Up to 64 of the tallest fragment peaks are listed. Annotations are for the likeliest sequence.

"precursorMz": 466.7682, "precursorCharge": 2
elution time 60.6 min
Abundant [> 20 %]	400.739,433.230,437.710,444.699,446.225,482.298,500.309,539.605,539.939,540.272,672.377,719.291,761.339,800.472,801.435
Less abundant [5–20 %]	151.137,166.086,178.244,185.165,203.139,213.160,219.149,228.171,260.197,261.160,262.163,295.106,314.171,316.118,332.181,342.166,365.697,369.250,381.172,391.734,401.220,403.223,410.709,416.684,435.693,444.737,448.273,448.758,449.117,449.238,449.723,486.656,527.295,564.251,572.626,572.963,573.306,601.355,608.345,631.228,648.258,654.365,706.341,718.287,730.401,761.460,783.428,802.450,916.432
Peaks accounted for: y2 (203.139), y3 (332.181), y4 (433.230), b2 (213.160), b5 (500.309), b6 (601.355), b7 (730.401), b8 (801.435), y3-18 (314.171), b5-18 (482.298), b8-18 (783.428), a2 (185.165)
Best candidate: VLTSVTEAL 99%
Modifications: none
Molecular formula: C41H73N9O15
Precursor mass error: -0.8 ppm
Bond coverage: 5 of 8
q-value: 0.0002
Protein: C-myc promoter-binding protein (DENND4A, Q7Z401)
Residues: 427-435
Observed mass: 931.522 Da

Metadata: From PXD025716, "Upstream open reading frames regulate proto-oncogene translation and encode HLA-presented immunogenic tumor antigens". Source organism: Homo sapiens. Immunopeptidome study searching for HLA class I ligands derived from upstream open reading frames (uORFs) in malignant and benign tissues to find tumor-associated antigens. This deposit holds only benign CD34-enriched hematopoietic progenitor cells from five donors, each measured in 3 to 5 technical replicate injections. Experimental condition: material: CD34-enriched hematopoietic progenitor cells from mobilized blood; clinical group: benign (no hematological malignancy); extract: HLA class I peptides (W6/32 immunoaffinity); method: nano-LC-MS/MS, Orbitrap Fusion Lumos, CID, positive. Protease treatment was omitted before the peptides were measured. Fragmentation was carried out by CID.